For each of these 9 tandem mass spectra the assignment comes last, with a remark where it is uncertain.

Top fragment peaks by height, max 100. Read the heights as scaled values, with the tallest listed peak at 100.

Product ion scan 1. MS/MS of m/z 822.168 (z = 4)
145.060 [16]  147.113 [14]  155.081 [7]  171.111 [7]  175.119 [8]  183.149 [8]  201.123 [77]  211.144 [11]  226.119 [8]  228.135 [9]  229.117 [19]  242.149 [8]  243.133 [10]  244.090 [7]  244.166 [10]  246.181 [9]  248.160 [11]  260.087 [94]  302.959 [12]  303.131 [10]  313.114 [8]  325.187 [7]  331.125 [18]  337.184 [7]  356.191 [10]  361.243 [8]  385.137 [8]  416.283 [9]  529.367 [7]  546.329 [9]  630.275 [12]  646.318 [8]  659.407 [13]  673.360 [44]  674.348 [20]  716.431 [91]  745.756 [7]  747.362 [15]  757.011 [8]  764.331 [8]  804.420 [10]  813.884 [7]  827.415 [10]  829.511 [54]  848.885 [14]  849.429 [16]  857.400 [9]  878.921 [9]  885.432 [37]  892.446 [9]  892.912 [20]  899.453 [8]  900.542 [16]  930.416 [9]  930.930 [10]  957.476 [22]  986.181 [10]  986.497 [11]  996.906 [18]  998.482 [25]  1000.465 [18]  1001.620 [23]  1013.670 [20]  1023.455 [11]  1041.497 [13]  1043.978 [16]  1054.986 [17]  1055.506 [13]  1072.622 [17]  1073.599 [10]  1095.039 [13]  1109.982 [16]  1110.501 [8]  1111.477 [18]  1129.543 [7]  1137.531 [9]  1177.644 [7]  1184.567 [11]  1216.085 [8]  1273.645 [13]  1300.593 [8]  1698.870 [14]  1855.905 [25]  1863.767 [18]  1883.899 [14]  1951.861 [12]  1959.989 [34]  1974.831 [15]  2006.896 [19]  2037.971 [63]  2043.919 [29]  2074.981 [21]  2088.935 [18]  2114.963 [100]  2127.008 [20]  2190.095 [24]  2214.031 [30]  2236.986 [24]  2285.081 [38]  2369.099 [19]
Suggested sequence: no peptide assigned

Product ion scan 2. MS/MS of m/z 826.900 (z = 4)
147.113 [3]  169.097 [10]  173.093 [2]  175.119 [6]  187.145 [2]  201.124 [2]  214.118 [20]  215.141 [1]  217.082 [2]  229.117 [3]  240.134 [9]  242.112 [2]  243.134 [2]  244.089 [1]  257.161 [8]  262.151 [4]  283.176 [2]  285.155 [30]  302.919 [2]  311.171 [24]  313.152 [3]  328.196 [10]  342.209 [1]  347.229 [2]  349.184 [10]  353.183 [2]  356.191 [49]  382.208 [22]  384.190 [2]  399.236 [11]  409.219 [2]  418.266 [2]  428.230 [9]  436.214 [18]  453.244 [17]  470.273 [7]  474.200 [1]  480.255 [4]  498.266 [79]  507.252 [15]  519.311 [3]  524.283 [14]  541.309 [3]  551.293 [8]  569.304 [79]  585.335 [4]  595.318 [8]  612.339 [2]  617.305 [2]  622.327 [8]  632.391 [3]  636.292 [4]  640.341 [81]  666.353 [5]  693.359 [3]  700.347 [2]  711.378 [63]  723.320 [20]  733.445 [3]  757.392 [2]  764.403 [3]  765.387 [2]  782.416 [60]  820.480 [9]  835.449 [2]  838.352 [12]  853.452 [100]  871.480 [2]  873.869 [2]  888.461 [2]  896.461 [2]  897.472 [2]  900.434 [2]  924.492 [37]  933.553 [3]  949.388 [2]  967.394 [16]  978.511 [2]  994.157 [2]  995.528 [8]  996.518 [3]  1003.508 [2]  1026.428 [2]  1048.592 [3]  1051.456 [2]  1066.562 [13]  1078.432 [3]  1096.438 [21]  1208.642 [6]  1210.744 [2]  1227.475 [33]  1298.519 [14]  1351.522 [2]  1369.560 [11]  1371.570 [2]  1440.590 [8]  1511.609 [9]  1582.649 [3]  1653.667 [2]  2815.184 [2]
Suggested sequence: AAAAAAAAAAAAAAAAAAAAAAAAAAAAAM(ox)EEDSEASSSR via the M+1 peak
Posterior probability: 99%
Elemental formula: C132H219N43O54S; Bonds covered: 23 of 39
Ion assignments: 175.12 is y1 | 214.12 is b3 | 217.08 is internal SE | 257.16 is a4 | 262.15 is y2 | 285.16 is b4 | 328.20 is a5 | 349.18 is y3 | 356.19 is b5 | 409.22 is b6-H2O | 436.21 is y4 | 470.27 is a7 | 480.26 is b7-H2O | 498.27 is b7 | 507.25 is y5 | 541.31 is a8 | 551.29 is b8-H2O | 569.30 is b8 | 622.33 is b9-H2O | 636.29 is y6 | 640.34 is b9 | 711.38 is b10 | 723.32 is y7 | 764.40 is b11-H2O | 782.42 is b11 | 835.45 is b12-H2O | 838.35 is y8 | 853.45 is b12 | 924.49 is b13 | 949.39 is y9-H2O | 967.39 is y9 | 995.53 is b14 | 1066.56 is b15 | 1078.43 is y10-H2O | 1096.44 is y10 | 1208.64 is b17

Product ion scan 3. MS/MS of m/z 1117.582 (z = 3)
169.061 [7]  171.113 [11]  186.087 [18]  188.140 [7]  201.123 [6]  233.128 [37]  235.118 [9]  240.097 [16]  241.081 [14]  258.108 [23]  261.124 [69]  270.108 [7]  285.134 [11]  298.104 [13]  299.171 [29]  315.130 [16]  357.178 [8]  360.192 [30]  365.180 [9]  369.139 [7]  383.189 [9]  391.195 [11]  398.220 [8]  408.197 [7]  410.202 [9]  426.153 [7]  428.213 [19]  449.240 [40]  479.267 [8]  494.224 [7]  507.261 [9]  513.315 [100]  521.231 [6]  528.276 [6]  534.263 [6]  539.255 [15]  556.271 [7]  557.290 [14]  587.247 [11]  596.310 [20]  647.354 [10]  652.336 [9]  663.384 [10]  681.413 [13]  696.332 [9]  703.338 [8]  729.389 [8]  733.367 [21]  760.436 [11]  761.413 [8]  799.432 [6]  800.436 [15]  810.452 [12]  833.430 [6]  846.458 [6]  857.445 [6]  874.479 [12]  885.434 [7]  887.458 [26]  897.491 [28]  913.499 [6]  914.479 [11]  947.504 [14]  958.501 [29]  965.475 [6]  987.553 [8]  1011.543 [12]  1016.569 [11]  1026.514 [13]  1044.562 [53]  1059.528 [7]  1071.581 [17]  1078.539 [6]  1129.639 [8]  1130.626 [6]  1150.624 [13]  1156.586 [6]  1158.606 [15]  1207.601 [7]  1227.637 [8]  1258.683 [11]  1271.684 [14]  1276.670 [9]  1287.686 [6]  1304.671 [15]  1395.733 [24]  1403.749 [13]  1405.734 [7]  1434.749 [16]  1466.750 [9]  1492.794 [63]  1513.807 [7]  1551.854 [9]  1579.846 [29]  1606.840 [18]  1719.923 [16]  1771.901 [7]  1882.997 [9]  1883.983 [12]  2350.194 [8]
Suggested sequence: ATEQLQTALRDPAALPTLC(cam)DLLASATDPQIR via the M+1 peak
Posterior probability: 50%
Ion assignments: 513.32 is y4 | 729.39 is y6 | 800.44 is y7 | 887.46 is y8 | 958.50 is y9 | 1071.58 is y10 | 1227.64 is b11 | 1395.73 is b13 | 1466.75 is b14 | 1551.85 is a15 | 1579.85 is b15 | 1883.98 is y17

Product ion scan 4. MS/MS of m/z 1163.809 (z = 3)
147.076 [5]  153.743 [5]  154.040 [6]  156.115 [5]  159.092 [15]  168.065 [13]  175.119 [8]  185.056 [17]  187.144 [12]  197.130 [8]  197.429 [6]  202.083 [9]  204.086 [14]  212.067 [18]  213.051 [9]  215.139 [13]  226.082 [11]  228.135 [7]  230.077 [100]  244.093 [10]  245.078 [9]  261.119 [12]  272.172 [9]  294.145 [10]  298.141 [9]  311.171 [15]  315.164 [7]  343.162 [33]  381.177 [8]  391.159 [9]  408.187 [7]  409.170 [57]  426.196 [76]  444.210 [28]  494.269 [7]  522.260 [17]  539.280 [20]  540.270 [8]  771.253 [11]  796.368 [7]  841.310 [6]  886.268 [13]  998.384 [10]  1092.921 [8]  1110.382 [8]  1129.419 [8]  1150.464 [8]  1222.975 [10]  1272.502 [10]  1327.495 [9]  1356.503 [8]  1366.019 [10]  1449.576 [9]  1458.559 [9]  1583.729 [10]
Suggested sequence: DNLTLWTSDMQGDGEEQNKEALQDVEDENQ with a calcium ion in place of two protons (+37.947 Da) (unlocalised)
Posterior probability: 40%
Ion assignments: 147.08 is y1 | 159.09 is W immonium | 187.14 is internal LT-CO | 197.13 is internal LT-H2O | 202.08 is a2 | 212.07 is b2-H2O | 213.05 is b2-NH3 | 215.14 is internal LT | 228.14 is internal NL | 230.08 is b2 | 244.09 is y2-NH3 | 245.08 is internal DE | 261.12 is y2 | 315.16 is a3 | 343.16 is b3 | 426.20 is b4-H2O | 444.21 is b4 | 539.28 is b5-H2O | 540.27 is b5-NH3 | 771.25 is y6 | 886.27 is y7 | 998.38 is y17-NH3 2+ | 1092.92 is y19 2+ | 1110.38 is y9-NH3 | 1327.50 is y11 | 1458.56 is y25-NH3 2+

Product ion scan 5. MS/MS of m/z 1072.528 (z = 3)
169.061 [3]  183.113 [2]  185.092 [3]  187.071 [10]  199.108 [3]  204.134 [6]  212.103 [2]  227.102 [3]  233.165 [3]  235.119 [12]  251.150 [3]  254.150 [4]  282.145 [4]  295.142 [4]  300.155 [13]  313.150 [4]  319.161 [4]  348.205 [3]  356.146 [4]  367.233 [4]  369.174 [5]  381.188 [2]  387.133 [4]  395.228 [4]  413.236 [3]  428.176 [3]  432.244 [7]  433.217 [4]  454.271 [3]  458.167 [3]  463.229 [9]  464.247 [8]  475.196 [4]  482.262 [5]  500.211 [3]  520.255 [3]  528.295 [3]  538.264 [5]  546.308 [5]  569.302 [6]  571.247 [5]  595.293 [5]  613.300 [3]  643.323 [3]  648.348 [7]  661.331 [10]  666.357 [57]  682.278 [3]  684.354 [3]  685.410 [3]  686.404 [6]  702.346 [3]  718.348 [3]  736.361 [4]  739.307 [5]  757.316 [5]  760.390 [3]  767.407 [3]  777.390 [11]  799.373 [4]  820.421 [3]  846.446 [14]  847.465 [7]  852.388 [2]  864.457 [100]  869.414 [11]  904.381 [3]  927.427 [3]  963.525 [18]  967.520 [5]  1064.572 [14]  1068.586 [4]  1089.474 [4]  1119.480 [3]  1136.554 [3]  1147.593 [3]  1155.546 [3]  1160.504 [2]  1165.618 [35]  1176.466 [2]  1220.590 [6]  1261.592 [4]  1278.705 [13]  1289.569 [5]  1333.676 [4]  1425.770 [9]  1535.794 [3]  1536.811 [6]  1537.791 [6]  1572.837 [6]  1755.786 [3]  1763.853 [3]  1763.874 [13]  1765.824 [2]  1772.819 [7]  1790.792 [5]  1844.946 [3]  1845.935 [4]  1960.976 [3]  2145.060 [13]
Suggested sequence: EGLLSMANAGPNTN(deam)GSQFFITTVPTPHLDGK
Posterior probability: 85%
Alternative assignments: EGLLSMANAGPN(deam)TNGSQFFITTVPTPHLDGK (5%)
Elemental formula: C141H219N37O47S; Bonds covered: 20 of 30
Ion assignments (first sequence): 169.06 is b2-H2O | 187.07 is b2 | 199.11 is internal PT | 204.13 is y2 | 212.10 is internal PN | 235.12 is internal PH | 251.15 is internal HL | 282.15 is b3-H2O | 295.14 is internal FF | 300.16 is b3 | 313.15 is internal PNT | 319.16 is y3 | 348.21 is internal PHL | 395.23 is b4-H2O | 413.24 is b4 | 428.18 is internal PNTN(deam) | 432.24 is y4 | 433.22 is internal PTPH | 463.23 is internal PHLD | 482.26 is y9 2+ | 569.30 is y5 | 613.30 is b6-H2O | 648.35 is y6-H2O | 661.33 is internal PTPHLD | 666.36 is y6 | 702.35 is b7 | 767.41 is y7 | 799.37 is b8-NH3 | 846.45 is y8-H2O | 864.46 is y8 | 869.41 is b9-H2O | 927.43 is b10-NH3 | 963.53 is y9 | 1064.57 is y10 | 1136.55 is y21 2+ | 1155.55 is b12 | 1165.62 is y11 | 1278.71 is y12 | 1425.77 is y13 | 1572.84 is y14 | 1790.79 is b18 | 1844.95 is y17 | 1845.94 is y17 isotope

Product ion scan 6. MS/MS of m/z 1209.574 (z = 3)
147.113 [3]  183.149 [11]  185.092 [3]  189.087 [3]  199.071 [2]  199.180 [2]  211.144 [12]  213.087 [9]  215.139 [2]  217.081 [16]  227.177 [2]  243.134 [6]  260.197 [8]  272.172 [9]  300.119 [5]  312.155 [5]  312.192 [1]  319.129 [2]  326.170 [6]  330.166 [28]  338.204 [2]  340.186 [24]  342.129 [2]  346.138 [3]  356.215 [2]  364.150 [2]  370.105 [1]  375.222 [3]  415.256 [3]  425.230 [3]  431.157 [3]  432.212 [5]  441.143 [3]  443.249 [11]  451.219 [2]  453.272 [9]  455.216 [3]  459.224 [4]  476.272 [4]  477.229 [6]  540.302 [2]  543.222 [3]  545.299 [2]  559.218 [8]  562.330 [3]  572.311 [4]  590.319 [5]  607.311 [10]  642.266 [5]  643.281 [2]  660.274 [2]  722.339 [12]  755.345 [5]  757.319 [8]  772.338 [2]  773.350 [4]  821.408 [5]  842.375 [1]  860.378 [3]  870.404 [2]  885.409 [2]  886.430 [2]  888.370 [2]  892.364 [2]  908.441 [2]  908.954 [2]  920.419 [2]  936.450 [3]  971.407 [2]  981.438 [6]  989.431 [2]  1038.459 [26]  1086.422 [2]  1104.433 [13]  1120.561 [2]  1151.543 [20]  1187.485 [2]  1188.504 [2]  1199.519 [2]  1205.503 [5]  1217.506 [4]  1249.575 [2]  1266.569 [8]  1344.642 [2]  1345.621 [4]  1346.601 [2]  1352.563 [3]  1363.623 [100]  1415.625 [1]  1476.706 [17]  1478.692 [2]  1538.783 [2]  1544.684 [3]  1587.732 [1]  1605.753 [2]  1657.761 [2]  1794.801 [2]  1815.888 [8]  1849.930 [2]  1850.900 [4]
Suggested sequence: SELLFPSDM(ox)QTLSSEEPLELPDLGC(cam)VDMTDLK via the M+1 peak
Posterior probability: 90%
Elemental formula: C155H249N35O58S3; Bonds covered: 19 of 31
Ion assignments: 147.11 is y1 | 183.15 is internal PL-CO | 185.09 is internal PS | 189.09 is a2 | 199.07 is b2-H2O | 199.18 is internal LL-CO | 211.14 is internal PL | 213.09 is internal PD | 215.14 is internal TL | 217.08 is b2 | 227.18 is internal LL | 243.13 is internal EL | 260.20 is y2 | 300.12 is internal PSD | 312.16 is b3-H2O | 326.17 is internal LPD | 330.17 is b3 | 338.20 is internal ELL-H2O | 340.19 is internal EPL | 356.22 is internal ELL | 375.22 is y3 | 415.26 is a4 | 443.25 is b4 | 453.27 is internal PLEL | 455.22 is internal ELPD | 476.27 is y4 | 543.22 is internal PDLGC(cam) | 572.31 is b5-H2O | 590.32 is b5 | 607.31 is y5 | 722.34 is y6 | 821.41 is y7 | 908.44 is y16 2+ | 981.44 is y8 | 1038.46 is y9 | 1151.54 is y10 | 1266.57 is y11 | 1345.62 is y12-H2O | 1346.60 is y12-NH3 | 1363.62 is y12 | 1476.71 is y13 | 1587.73 is y14-H2O | 1605.75 is y14 | 1815.89 is y16

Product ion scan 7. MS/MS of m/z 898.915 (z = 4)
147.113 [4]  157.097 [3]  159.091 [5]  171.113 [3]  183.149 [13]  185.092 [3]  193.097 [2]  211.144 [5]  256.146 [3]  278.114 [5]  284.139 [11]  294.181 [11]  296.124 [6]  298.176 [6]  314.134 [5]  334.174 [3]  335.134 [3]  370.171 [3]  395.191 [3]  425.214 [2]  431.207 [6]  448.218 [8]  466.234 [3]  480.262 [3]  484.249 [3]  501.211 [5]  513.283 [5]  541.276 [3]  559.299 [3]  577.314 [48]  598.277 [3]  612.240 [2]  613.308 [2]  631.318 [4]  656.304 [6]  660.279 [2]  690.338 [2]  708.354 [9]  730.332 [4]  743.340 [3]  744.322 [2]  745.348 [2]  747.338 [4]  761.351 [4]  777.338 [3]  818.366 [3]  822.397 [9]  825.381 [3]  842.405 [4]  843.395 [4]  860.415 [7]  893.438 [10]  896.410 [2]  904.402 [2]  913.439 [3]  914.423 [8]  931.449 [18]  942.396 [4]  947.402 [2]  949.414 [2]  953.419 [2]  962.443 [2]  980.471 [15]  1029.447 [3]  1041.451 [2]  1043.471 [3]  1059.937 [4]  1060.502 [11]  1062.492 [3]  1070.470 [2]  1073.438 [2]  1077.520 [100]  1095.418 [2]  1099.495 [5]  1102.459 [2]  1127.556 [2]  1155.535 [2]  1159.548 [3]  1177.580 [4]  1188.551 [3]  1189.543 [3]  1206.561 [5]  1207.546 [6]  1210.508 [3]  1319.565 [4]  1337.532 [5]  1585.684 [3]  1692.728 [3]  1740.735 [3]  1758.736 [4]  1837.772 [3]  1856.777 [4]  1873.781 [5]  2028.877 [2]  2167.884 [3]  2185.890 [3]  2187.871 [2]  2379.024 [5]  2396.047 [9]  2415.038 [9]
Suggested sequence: unassigned

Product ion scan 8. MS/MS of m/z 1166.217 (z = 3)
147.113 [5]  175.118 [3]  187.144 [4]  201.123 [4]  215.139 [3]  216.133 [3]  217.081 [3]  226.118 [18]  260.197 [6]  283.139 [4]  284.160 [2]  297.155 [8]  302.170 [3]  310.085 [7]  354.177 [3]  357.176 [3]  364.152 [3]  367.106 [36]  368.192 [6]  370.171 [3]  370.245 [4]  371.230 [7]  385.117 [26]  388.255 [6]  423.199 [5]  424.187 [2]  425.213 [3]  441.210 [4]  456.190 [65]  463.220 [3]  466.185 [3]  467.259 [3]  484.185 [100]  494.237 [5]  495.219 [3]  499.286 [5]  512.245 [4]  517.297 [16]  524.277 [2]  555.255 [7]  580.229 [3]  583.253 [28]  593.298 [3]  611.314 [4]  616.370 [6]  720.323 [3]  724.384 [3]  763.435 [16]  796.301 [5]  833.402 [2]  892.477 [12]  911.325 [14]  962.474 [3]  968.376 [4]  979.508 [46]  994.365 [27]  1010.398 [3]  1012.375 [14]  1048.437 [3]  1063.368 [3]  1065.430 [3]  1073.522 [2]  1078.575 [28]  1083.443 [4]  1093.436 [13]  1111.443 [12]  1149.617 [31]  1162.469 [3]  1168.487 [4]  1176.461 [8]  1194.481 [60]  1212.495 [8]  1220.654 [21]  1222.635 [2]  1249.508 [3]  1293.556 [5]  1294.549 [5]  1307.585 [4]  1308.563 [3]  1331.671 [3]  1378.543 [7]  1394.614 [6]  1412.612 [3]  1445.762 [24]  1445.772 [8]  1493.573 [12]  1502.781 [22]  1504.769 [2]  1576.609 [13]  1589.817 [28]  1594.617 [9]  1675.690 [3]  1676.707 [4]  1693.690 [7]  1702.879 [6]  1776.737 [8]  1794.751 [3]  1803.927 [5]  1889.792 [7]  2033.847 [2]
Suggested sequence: C(pyrocam)PSGVVPAC(cam)HNSEDTVTISGPQAAVSEFVEQLK
Posterior probability: 70%
Ion assignments: 147.11 is y1 | 187.14 is internal TI-CO | 201.12 is internal TV | 215.14 is internal TI | 217.08 is internal SE | 226.12 is internal PQ | 260.20 is y2 | 283.14 is internal GPQ | 284.16 is internal TVT-H2O | 297.16 is internal PQA | 302.17 is internal TVT | 310.09 is b3-H2O | 354.18 is internal GPQA | 357.18 is internal VEQ | 364.15 is internal SEF | 367.11 is b4-H2O | 368.19 is internal PQAA | 370.17 is internal SGPQ | 370.25 is y3-H2O | 371.23 is y3-NH3 | 385.12 is b4 | 388.26 is y3 | 456.19 is a5 | 463.22 is internal VSEF | 466.19 is internal PAC(cam)H | 467.26 is internal PQAAV | 484.19 is b5 | 499.29 is y4-H2O | 517.30 is y4 | 555.26 is a6 | 580.23 is internal PAC(cam)HN | 583.25 is b6 | 616.37 is y5 | 763.44 is y6 | 892.48 is y7 | 962.47 is y8-NH3 | 979.51 is y8 | 1048.44 is b10 | 1078.58 is y9 | 1149.62 is y10 | 1162.47 is b11 | 1220.65 is y11 | 1249.51 is b12 | 1331.67 is y12-NH3 | 1378.54 is b13 | 1445.76 is y13 | 1493.57 is b14 | 1502.78 is y14 | 1576.61 is b15-H2O | 1589.82 is y15 | 1594.62 is b15 | 1675.69 is b16-H2O | 1676.71 is b16-H2O isotope | 1693.69 is b16 | 1776.74 is b17-H2O | 1794.75 is b17 | 2033.85 is b20-H2O

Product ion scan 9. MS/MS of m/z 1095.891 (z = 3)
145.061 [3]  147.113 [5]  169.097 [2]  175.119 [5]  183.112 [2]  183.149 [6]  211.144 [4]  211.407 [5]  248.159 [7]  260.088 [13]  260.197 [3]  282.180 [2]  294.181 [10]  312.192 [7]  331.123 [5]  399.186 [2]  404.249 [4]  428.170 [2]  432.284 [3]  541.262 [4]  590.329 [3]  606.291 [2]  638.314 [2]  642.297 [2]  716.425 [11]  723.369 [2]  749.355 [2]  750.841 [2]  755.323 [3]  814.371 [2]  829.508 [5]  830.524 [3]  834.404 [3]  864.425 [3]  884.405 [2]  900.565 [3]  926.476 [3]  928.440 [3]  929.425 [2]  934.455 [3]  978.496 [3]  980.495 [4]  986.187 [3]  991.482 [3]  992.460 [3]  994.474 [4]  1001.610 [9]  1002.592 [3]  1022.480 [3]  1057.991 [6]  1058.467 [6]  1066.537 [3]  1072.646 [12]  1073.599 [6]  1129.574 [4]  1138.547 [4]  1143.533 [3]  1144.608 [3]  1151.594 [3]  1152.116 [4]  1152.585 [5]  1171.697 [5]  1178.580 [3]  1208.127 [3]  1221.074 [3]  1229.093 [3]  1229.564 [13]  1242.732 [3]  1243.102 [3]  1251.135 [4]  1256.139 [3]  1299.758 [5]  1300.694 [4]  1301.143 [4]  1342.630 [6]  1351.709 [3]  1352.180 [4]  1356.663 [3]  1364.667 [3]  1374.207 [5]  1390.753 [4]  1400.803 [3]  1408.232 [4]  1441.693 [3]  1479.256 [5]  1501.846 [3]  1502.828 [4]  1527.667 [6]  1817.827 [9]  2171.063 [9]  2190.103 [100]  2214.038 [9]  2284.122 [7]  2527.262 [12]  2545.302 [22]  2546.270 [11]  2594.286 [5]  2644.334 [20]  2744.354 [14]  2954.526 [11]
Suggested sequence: no peptide assigned

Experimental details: The sample derives from Cricetulus griseus. The digest was prepared with trypsin. Analysis was carried out on Q Exactive HF. The software merged each recognised isotope cluster into one peak at charge 1.